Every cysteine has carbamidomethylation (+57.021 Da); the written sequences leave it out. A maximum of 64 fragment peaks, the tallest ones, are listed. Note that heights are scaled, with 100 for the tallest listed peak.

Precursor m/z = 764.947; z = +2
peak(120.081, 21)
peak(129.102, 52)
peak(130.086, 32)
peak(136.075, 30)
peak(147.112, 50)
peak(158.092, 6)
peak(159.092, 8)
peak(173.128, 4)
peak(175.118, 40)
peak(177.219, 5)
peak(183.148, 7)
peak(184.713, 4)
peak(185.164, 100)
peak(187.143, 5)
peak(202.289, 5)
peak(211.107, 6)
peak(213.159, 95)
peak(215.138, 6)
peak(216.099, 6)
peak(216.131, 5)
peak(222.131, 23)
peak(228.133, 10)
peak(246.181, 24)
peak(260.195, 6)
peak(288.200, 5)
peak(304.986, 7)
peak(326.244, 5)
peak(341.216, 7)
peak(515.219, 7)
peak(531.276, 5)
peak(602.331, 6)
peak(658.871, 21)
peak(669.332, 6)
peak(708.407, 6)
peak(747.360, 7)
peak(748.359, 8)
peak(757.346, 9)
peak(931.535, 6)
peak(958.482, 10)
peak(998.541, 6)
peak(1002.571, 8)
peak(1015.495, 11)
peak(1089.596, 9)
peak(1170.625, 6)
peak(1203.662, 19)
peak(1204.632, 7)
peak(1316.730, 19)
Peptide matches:
1. IVLNSADKELSLVK: secure, 99%
Matched intensity: 62%; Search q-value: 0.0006
Assignments:
185.16  a2
213.16  b2
129.10  y1-H2O
147.11  y1
130.09  y1-NH3
246.18  y2
658.87  y12++
1203.66  y11
1316.73  y12
228.13  internal LN
1089.60  y10
1002.57  y9
708.41  y13++
931.54  y8
602.33  y11++
1170.63  b11
326.24  b3

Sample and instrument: Taxon: Mus musculus. The sample: material: male germ cells; fraction: fraction 3. The proteins underwent trypsin digestion. Spectra from Q Exactive HF, fragmentation method HCD.